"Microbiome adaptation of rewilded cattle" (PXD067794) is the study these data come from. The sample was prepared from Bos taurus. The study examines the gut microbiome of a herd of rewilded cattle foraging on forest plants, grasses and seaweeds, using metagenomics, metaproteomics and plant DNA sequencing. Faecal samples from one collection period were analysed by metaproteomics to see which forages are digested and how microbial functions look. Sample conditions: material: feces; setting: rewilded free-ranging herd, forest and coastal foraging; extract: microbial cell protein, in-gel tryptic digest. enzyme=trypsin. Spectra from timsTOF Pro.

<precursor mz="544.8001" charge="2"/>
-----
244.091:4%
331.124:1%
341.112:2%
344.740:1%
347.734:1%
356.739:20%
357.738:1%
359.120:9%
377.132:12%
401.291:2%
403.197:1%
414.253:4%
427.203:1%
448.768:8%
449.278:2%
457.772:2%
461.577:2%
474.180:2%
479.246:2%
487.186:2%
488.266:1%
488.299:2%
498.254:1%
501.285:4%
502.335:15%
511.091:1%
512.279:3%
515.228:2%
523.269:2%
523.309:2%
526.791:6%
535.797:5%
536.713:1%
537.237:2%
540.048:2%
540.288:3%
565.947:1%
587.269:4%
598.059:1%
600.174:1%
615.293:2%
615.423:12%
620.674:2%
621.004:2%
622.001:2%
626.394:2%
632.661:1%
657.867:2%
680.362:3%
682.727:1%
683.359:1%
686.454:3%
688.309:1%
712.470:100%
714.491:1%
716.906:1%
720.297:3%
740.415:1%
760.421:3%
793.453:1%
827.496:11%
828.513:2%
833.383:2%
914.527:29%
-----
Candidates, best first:
1. SSSDPLTLLR (99%)
Modifications: none; Elemental formula: C46H81N13O17; Error: -1.6 ppm; Backbone bonds with an ion: 7 of 9; Measured neutral mass: 1087.586 Da; Termini: one end was not made by the enzyme
Annotation:
401.291  y3
502.335  y4
615.423  y5
712.470  y6
356.739  y6++
827.496  y7
414.253  y7++
914.527  y8
457.772  y8++
501.285  y9++
377.132  b4
474.180  b5
587.269  b6
688.309  b7
347.734  y6-H2O++
448.768  y8-H2O++
244.091  b3-H2O
359.120  b4-H2O
535.797  parent-H2O++